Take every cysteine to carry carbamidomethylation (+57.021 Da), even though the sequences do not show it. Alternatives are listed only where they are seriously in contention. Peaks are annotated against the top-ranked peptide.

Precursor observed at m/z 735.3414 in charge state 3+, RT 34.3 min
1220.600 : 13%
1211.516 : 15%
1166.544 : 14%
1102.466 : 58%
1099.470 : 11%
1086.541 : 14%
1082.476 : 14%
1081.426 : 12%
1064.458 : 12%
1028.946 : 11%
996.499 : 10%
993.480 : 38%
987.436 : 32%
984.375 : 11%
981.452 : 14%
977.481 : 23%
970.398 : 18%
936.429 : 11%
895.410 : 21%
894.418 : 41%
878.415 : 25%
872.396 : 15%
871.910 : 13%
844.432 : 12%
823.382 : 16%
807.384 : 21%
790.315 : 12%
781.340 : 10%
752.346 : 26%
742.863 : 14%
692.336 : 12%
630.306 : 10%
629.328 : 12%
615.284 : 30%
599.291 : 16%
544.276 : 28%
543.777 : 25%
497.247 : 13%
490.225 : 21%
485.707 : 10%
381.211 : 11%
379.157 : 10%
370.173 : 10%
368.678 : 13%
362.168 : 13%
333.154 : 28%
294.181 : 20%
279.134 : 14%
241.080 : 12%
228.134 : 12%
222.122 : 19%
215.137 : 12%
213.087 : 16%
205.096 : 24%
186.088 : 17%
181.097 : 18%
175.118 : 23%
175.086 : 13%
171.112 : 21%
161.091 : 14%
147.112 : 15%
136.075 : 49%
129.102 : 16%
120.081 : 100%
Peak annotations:
175.118,y1
599.291,y5
752.346,y6
823.382,y7
894.418,y8
993.480,y9
497.247,y9++
692.336,y12++
742.863,y13++
807.384,y14++
871.910,y15++
936.429,y16++
205.096,b2
333.154,b3
1211.516,b10
171.112,int VA
186.088,int GQ
228.134,int NI
379.157,int TYN
120.081,F immonium
136.075,Y immonium
Proposed peptide: FGQEEETYNIVAAH[Oxidation]GYFGR
Est. probability: 70%
Other candidates: anything else (30%)
Observed mass: 2203.002 Da

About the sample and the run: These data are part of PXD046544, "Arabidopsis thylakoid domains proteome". Species sampled: Arabidopsis thaliana. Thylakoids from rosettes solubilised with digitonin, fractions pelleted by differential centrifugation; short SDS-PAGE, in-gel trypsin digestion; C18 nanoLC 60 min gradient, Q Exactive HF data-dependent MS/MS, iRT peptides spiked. Conditions of this sample: strain: Col-0; genotype: wild type; material: thylakoid grana fraction. For digestion, trypsin was used. MS/MS fragmentation: HCD.